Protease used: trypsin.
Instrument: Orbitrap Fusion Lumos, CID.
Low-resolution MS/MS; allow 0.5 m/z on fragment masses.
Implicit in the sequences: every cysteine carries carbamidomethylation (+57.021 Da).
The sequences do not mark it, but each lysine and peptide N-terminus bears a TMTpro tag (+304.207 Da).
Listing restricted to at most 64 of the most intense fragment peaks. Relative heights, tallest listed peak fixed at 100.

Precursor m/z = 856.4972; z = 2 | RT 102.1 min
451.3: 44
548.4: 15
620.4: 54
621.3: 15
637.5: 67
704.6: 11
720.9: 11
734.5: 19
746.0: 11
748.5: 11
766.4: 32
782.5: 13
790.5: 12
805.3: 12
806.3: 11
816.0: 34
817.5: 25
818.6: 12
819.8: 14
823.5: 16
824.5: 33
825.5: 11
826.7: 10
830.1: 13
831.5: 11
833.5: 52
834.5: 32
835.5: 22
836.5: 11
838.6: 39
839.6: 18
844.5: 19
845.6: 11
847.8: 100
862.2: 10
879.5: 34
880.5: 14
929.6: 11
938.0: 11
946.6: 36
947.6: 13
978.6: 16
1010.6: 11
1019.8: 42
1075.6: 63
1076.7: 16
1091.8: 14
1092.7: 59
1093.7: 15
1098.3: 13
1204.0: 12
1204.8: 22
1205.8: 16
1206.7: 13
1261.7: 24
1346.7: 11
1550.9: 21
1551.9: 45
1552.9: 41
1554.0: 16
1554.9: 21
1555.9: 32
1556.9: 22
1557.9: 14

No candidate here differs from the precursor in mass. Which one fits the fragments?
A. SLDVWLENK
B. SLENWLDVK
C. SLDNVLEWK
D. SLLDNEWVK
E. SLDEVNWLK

C, i.e. SLDNVLEWK. Matches among the b and y ions: 4 for A, 3 for B, 12 for C, 3 for D and 4 for E.

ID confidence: secure
Fragment annotation: [(451.3, "y(1)"), (620.4, "b(3)"), (621.3, "b(3)+i"), (637.5, "y(2)"), (734.5, "b(4)"), (748.5, "y(3)-H2O"), (766.4, "y(3)"), (833.5, "b(5)"), (834.5, "b(5)+i"), (847.8, "parent-H2O(2+)"), (879.5, "y(4)"), (880.5, "y(4)+i"), (929.6, "b(6)-NH3"), (946.6, "b(6)"), (947.6, "b(6)+i"), (978.6, "y(5)"), (1075.6, "b(7)"), (1076.7, "b(7)+i"), (1092.7, "y(6)"), (1093.7, "y(6)+i"), (1261.7, "b(8)")]